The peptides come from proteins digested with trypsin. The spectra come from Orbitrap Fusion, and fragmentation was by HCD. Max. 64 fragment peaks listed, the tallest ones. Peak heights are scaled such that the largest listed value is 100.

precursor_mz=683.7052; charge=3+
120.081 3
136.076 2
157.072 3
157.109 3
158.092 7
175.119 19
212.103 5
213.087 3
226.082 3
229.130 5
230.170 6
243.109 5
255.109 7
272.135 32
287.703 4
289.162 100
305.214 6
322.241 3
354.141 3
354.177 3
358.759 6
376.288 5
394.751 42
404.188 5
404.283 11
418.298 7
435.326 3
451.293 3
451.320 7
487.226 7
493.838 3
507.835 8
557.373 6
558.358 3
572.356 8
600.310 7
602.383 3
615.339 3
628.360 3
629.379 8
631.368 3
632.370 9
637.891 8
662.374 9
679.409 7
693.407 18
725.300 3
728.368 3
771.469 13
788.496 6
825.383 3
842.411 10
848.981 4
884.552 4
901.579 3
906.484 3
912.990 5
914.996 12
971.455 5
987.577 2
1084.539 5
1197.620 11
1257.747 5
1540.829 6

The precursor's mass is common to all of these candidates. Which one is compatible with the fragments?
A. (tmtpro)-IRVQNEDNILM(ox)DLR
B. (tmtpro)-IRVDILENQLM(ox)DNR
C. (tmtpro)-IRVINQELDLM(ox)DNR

B, sequence (tmtpro)-IRVDILENQLM(ox)DNR.

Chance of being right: 99%
Peaks accounted for: 175.119 -> y1, 289.162 -> y2, 404.188 -> y3, 418.298 -> b1, 287.703 -> b2^2, 788.496 -> b4, 394.751 -> b4^2, 901.579 -> b5, 451.293 -> b5^2, 507.835 -> b6^2, 572.356 -> b7^2, 1257.747 -> b8, 629.379 -> b8^2, 693.407 -> b9^2, 157.109 -> y1-H2O, 158.092 -> y1-NH3, 272.135 -> y2-NH3, 487.226 -> y4-CH4SO, 600.310 -> y5-CH4SO, 728.368 -> y6-CH4SO, 842.411 -> y7-CH4SO, 971.455 -> y8-CH4SO, 1084.539 -> y9-CH4SO, 1197.620 -> y10-CH4SO, 557.373 -> b2-NH3, 771.469 -> b4-NH3, 884.552 -> b5-NH3, 662.374 -> p-CH4SO^3, 243.109 -> NQ internal, 305.214 -> cleaved tag